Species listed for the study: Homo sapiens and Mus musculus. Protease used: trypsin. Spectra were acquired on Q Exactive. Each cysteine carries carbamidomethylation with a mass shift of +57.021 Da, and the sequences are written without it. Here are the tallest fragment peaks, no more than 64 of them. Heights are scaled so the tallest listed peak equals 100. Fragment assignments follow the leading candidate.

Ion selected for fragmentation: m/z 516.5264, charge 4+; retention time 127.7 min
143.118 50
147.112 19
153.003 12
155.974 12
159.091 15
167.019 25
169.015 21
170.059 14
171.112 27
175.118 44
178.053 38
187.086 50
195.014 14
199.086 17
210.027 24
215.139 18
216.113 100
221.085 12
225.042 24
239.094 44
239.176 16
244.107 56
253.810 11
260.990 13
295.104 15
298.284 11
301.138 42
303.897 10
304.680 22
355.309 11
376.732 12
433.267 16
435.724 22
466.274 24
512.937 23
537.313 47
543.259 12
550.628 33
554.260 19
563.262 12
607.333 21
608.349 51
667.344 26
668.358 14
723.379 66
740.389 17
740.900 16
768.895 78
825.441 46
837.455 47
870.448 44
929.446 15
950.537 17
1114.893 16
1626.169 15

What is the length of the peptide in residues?
Its length is 18 residues.

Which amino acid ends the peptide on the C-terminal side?
Arginine, written R.

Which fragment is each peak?
175.12 y1 | 466.27 y3 | 537.31 y4 | 608.35 y5 | 304.68 y5(2+) | 723.38 y6 | 870.45 y7 | 435.72 y7(2+) | 740.39 y12(2+) | 768.90 y13(2+) | 512.94 y13(3+) | 825.44 y14(2+) | 550.63 y14(3+) | 607.33 y16(3+) | 244.11 b2 | 216.11 a2 | 143.12 int(GL-CO) | 171.11 int(GL) | 159.09 immonium W

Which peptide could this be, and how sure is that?
- GWGLLGPRNELFDAAKYR	99%

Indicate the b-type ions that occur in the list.
b2.

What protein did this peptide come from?
ATP-dependent RNA helicase DHX30 (DHX30, Q7L2E3, Homo sapiens), residues 123 to 140 (not unique: other genes encoding it, 2).

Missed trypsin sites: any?
Total missed: 2 (after R8 and K16).

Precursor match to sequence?
Error +0.8 ppm vs. calculated m/z 516.5260.